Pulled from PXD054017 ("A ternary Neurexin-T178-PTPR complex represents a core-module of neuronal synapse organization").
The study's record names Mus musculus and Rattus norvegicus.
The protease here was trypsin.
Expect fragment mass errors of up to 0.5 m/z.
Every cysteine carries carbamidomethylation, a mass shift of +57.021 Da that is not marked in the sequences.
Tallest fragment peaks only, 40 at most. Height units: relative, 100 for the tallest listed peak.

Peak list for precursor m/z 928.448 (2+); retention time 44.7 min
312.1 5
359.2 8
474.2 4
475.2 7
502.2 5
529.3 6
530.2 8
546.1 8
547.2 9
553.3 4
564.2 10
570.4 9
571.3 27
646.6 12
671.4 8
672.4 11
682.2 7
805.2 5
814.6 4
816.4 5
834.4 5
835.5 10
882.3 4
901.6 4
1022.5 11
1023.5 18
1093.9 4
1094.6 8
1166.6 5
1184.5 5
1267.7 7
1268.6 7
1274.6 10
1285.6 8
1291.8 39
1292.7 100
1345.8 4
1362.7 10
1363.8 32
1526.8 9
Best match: NNTYAPTATSYTPN(+0.98)LAR, probability 0.95
Modifications: deamidation on N14; Molecular formula: C80H122N22O29; Matched intensity: 70%; Cleavages seen: 11 of 16; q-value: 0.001; Source protein: Gamma-aminobutyric acid receptor subunit alpha-1 (Gabra1, P62812); Position in protein: 364-380; Precursor neutral mass: 1854.881 Da
Peak identities:
312.1 5 b3-H2O+
359.2 8 y3+
474.2 4 y4+
475.2 7 b4-H2O+
502.2 5 unassigned
529.3 6 unassigned
530.2 8 unassigned
546.1 8 b5-H2O+
547.2 9 b5-NH3+
553.3 4 y5-H2O+
564.2 10 b5+
570.4 9 unassigned
571.3 27 y5+
646.6 12 unassigned
671.4 8 unassigned
672.4 11 y6+
682.2 7 unassigned
805.2 5 unassigned
814.6 4 y15++
816.4 5 b8-NH3+
834.4 5 unassigned
835.5 10 y7+
882.3 4 unassigned
901.6 4 unassigned
1022.5 11 unassigned
1023.5 18 y9+
1093.9 4 unassigned
1094.6 8 y10+
1166.6 5 b11-H2O+
1184.5 5 b11+
1267.7 7 b12-H2O+
1268.6 7 b12-NH3+
1274.6 10 y12-H2O+
1285.6 8 b12+
1291.8 39 unassigned
1292.7 100 y12+
1345.8 4 y13-H2O+
1362.7 10 unassigned
1363.8 32 y13+
1526.8 9 y14+